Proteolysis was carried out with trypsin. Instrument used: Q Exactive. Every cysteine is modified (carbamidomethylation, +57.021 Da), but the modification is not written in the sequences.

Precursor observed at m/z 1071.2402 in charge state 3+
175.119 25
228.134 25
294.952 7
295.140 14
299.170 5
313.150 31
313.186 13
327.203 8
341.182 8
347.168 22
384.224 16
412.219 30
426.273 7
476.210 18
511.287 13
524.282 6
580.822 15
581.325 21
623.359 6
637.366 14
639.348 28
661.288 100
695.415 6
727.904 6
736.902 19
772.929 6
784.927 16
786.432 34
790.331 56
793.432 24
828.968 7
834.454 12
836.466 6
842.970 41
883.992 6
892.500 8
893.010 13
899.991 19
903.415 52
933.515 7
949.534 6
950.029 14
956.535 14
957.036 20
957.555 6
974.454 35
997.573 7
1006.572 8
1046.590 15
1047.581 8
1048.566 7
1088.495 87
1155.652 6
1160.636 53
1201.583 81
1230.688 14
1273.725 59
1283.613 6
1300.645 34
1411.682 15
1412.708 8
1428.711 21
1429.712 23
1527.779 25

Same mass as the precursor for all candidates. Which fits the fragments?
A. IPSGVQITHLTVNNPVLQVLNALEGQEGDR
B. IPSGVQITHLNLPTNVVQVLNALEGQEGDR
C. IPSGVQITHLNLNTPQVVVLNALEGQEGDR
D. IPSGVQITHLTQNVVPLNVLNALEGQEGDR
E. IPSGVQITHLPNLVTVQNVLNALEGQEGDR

Candidate B. Matched b and y ions: 17 for A, 23 for B, 19 for C, 16 for D and 14 for E.

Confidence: confident, 99%
Peak identities: 175.119 is y_1, 228.134 is int. VQ, 295.140 is int. PTN-H2O, 299.170 is int. LNA, 313.150 is int. PTN, 313.186 is int. NVV, 327.203 is int. VVQ, 341.182 is int. PSGV, 347.168 is y_3, 412.219 is int. PTNV, 426.273 is int. VVQV, 476.210 is y_4, 511.287 is int. PTNVV, 580.822 is b_11^2, 581.325 is b_11^2 13C, 637.366 is b_12^2, 639.348 is int. PTNVVQ, 661.288 is y_6, 695.415 is b_7, 727.904 is b_14-NH3^2, 784.927 is b_15-NH3^2, 790.331 is y_7, 793.432 is b_15^2, 834.454 is b_16-NH3^2, 842.970 is b_16^2, 883.992 is b_17-NH3^2, 892.500 is b_17^2, 893.010 is b_17^2 13C, 903.415 is y_8, 933.515 is b_9, 956.535 is b_18^2, 957.036 is b_18^2 13C, 974.454 is y_9, 1046.590 is b_10, 1047.581 is b_10 13C, 1088.495 is y_10, 1160.636 is b_11, 1201.583 is y_11, 1273.725 is b_12, 1283.613 is y_12-NH3, 1300.645 is y_12, 1411.682 is y_13-NH3, 1412.708 is y_13-NH3 13C, 1428.711 is y_13, 1429.712 is y_13 13C, 1527.779 is y_14